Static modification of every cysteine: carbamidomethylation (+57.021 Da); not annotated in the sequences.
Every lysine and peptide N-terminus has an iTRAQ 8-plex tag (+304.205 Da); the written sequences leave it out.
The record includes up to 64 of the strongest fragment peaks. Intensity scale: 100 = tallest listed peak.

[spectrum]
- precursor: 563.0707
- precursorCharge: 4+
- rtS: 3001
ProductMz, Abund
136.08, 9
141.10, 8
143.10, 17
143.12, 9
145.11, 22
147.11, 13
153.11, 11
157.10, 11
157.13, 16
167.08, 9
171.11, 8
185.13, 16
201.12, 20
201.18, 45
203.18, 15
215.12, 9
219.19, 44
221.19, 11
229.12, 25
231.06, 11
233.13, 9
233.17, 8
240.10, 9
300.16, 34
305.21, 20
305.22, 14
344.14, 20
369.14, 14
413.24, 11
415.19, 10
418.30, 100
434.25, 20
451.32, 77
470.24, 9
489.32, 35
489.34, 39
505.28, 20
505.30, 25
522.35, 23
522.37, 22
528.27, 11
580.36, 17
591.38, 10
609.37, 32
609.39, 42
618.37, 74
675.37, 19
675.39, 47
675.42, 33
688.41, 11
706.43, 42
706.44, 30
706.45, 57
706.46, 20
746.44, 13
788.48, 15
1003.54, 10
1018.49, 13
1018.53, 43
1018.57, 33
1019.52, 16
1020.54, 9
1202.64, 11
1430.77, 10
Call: LAEGLDDLALDIPSAK
Certainty: 99%
Molecular formula: C86[13C]14H169N23[15N]2O32 | Error: -10.6 ppm | Bonds covered: 12 of 15 | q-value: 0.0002 | Order not fixed by the main ion series: L8-A9, L10-D11
Assigned peaks:
ion	m/z
y1	451.32
y2	522.35
y3	609.39
y4	706.44
b1	418.30
b2	489.34
b3	618.37
b4	675.39
b5	788.48
b7	1018.53
b9	1202.64
b11	1430.77
y3-H2O	591.38
internal EGL	300.16
internal LDD	344.14
internal DLAL	413.24
cleaved tag	305.21

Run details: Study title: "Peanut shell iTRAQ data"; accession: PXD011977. Sample origin: Arachis hypogaea. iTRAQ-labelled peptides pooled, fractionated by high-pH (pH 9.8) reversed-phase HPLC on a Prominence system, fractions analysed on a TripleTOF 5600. The sample was digested using trypsin. Instrument | TripleTOF 5600.